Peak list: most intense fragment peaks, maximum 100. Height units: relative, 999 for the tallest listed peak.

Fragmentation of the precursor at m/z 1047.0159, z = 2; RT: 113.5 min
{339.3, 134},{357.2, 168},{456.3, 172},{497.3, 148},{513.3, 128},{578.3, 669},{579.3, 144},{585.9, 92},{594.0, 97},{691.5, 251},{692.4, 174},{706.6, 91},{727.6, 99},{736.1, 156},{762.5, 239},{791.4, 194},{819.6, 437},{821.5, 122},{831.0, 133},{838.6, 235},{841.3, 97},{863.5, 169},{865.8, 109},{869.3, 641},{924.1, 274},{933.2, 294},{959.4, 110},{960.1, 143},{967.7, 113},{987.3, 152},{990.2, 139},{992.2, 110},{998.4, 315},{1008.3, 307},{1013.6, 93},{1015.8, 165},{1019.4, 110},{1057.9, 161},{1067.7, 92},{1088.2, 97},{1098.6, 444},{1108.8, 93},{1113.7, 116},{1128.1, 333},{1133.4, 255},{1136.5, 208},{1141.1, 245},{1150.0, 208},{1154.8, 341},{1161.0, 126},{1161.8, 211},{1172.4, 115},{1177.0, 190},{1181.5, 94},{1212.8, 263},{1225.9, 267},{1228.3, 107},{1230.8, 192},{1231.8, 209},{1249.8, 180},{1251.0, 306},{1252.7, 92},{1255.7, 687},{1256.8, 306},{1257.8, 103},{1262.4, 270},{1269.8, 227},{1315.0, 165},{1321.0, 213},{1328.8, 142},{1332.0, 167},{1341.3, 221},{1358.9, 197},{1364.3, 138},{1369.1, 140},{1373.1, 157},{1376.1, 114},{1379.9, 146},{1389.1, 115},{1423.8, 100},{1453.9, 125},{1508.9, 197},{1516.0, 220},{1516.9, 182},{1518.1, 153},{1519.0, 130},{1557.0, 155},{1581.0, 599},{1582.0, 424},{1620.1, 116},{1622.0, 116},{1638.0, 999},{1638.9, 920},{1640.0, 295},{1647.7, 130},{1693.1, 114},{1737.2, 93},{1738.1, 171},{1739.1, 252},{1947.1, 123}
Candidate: DLQVGPDITQYTALGGDMAK
Est. probability: 99%
PTMs: none
Elemental formula: C90H145N23O32S
Calculated monoisotopic mass: 2092.0147 Da
Share of listed intensity explained: 43%
Bonds covered: 12 of 19
Protein: ATPase (cpaF, A0A6C0UNM1)
Location: 299-318
Organism: Haloferax volcanii
Measured neutral mass: 2092.017 Da
Residues the ladder does not order: D1-L2, P6-I8, G15-A19
Annotated peaks: 578.3 is y6+ | 691.5 is y7+ | 762.5 is y8+ | 863.5 is y9+ | 1154.8 is y11+ | 1255.7 is y12+ | 1581.0 is y15+ | 1638.0 is y16+ | 819.6 is y16++ | 1737.2 is y17+ | 869.3 is y17++ | 933.2 is y18++ | 357.2 is b3+ | 456.3 is b4+ | 513.3 is b5+ | 838.6 is b8+ | 1067.7 is b10+ | 1230.8 is b11+ | 1516.0 is b14+ | 1947.1 is b19+ | 339.3 is b3-H2O+ | 821.5 is b8-NH3+ | 1212.8 is b11-H2O+ | 579.3 is y6+ isotope | 1256.8 is y12+ isotope | 1516.9 is b14+ isotope | 1582.0 is y15+ isotope | 1638.9 is y16+ isotope

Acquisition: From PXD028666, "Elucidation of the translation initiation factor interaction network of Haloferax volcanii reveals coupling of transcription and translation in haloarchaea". This sample is of Haloferax volcanii origin. Sample details: material: cytoplasmic extract, nickel affinity eluate; extract: His6-tag co-affinity isolation, tryptic digest. Proteins were digested with trypsin. Instrument used: LTQ Orbitrap Velos. Fragmentation used: CID. MS2 resolution: low (0.5 m/z tolerance).